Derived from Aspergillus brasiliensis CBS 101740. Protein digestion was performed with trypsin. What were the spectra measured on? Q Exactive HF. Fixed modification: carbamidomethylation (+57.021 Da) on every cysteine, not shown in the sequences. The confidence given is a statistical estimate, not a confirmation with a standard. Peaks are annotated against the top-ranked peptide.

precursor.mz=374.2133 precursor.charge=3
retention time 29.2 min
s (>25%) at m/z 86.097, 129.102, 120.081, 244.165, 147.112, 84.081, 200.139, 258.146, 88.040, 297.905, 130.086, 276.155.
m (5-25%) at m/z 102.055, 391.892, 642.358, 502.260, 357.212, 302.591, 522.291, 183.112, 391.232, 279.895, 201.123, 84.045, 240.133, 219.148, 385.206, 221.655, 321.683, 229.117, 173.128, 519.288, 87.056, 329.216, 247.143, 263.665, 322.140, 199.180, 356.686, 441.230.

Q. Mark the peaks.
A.
imm. E-H2O	84.045
imm. K-NH3	84.081
imm. L/I	86.097
imm. D	88.040
imm. E	102.055
imm. F	120.081
y1-H2O	129.102
y1-NH3	130.086
y1	147.112
y2-H2O	258.146
y2	276.155
a3	329.216
b3	357.212
y4	522.291

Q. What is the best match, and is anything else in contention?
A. IKDIEFVEK
Posterior probability: 98%
Could also be: n/a

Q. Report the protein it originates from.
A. Obg-like ATPase 1 (ASPBRDRAFT_122179, A0A1L9UQP3), residues 153 to 161.

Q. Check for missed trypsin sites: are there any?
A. 1, namely after K2.

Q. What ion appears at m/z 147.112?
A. Identity of m/z 147.112: y1 - the last residue (K), charge 1+.